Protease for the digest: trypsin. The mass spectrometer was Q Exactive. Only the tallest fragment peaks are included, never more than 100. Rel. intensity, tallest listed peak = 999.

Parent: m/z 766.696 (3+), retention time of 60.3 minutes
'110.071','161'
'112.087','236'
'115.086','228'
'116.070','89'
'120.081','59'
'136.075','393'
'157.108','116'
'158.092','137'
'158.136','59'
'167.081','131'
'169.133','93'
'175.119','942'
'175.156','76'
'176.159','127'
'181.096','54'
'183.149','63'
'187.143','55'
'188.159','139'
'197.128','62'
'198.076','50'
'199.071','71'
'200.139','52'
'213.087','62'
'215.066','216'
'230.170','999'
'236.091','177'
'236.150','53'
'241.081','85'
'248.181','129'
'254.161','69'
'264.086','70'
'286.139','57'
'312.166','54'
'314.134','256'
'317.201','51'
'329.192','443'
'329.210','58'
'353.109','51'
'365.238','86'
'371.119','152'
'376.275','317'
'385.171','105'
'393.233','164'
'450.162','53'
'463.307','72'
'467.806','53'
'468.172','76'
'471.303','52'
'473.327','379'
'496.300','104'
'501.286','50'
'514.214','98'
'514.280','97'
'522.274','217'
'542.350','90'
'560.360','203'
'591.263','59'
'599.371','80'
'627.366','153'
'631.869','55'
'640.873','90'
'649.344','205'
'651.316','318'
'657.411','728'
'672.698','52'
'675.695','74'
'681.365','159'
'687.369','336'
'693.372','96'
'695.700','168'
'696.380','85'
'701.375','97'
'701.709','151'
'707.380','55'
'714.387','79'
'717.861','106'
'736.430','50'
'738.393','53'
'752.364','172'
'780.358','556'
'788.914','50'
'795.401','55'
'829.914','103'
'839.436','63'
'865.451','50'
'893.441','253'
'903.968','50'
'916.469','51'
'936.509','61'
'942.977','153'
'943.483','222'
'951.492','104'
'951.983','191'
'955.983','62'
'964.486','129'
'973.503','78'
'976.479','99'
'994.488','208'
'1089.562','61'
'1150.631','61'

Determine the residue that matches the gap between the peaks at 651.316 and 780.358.
For a gap of 129.042, the match is glutamate (E), with residue mass 129.043.

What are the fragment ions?
imm. R-NH3: 112.087
imm. Y: 136.075
y1-H2O: 157.108
y1-NH3: 158.092
y1: 175.119
tag ion: 230.170
a1: 365.238
b1: 393.233
b2: 522.274
y5-H3PO4: 627.366
b3: 651.316
a4: 752.364
b4: 780.358
b11-H3PO4^2: 795.401
a5: 865.451
b5: 893.441
b6-H2O: 976.479
b6: 994.488
b7-H2O: 1089.562

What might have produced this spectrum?
[+229.1629]-YEEELTLT[+79.9663]RENS[+79.9663]IRR
ID confidence: 0.95

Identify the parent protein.
Nectin-4 (NECTIN4, Q96NY8), residues 386 to 400.